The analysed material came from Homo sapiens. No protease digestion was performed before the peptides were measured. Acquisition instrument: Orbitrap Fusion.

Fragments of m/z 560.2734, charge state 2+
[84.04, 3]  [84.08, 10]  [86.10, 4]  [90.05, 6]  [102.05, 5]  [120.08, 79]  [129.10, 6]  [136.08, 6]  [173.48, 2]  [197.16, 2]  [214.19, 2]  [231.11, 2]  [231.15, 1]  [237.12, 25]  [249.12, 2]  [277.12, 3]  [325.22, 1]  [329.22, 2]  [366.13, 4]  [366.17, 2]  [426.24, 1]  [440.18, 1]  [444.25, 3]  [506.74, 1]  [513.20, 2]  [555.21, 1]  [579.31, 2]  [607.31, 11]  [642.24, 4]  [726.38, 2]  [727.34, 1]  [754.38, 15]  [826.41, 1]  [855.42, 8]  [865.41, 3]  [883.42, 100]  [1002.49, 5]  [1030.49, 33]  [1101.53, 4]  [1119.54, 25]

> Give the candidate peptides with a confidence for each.
KISDYFEFA [0.99]

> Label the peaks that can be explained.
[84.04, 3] [Imm-E-H2O]  [84.08, 10] [Imm-K-NH3]  [86.10, 4] [Imm-L/I]  [90.05, 6] [y1]  [102.05, 5] [Imm-E]  [120.08, 79] [Imm-F]  [129.10, 6] [?]  [136.08, 6] [Imm-Y]  [173.48, 2] [?]  [197.16, 2] [?]  [214.19, 2] [a2]  [231.11, 2] [?]  [231.15, 1] [?]  [237.12, 25] [y2]  [249.12, 2] [int. FE-CO]  [277.12, 3] [int. FE]  [325.22, 1] [?]  [329.22, 2] [b3]  [366.13, 4] [int. SDY]  [366.17, 2] [y3]  [426.24, 1] [b4-H2O]  [440.18, 1] [int. YFE]  [444.25, 3] [b4]  [506.74, 1] [b8-H2O++]  [513.20, 2] [int. SDYF]  [555.21, 1] [int. DYFE]  [579.31, 2] [a5]  [607.31, 11] [b5]  [642.24, 4] [?]  [726.38, 2] [a6]  [727.34, 1] [?]  [754.38, 15] [b6]  [826.41, 1] [?]  [855.42, 8] [a7]  [865.41, 3] [b7-H2O]  [883.42, 100] [b7]  [1002.49, 5] [a8]  [1030.49, 33] [b8]  [1101.53, 4] [?]  [1119.54, 25] [precursor]

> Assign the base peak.
At m/z 883.42 the ion is b7, which denotes the first 7 residues (KISDYFE), charge 1+.

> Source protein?
Serine/threonine-protein kinase tousled-like 2 (TLK2, Q86UE8), residues 83 to 91.

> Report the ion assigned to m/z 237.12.
The ion observed at m/z 237.12 is y2. It represents the last 2 residues (FA), charge 1+.